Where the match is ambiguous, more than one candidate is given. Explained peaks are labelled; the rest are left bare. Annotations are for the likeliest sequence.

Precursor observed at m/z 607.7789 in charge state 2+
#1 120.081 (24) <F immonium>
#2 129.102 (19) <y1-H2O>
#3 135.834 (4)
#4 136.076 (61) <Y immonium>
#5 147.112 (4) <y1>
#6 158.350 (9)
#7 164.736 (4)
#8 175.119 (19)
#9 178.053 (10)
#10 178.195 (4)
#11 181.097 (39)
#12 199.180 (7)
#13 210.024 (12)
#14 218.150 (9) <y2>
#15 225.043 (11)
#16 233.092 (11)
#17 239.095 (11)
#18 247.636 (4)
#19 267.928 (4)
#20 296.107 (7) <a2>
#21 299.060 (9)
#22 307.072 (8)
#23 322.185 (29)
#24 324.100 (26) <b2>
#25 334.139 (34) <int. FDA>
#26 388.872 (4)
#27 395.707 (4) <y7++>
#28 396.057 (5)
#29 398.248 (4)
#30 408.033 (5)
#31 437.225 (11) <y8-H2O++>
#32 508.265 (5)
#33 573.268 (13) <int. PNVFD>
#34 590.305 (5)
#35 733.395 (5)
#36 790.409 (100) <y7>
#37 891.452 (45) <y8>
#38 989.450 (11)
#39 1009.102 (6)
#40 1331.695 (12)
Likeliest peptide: YC(cam)TPNVFDAK (prob. 90%)
Modifications: carbamidomethylation on C2
Formula: C54H79N13O17S
Precursor error: -0.4 ppm
Backbone bonds with an ion: 4 of 9
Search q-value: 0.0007
Protein match: Phosphoserine aminotransferase (serC, Q8XEA7)
Species: Escherichia coli
Measured neutral mass: 1213.543 Da
Order not shown by the fragments: Y1-C2, P4-D8

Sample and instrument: Source species: Escherichia coli. Sample details: strain: chi1488 (minicell-producing); material: minicells (cell poles); extract: anti-GFP pull-down of MS2-GFP-bound RNA, on-bead tryptic digest. The protease here was trypsin. Mass spectrometer used: Q Exactive Plus. Fragment m/z values are singly charged equivalents where a charge could be assigned, and as recorded otherwise.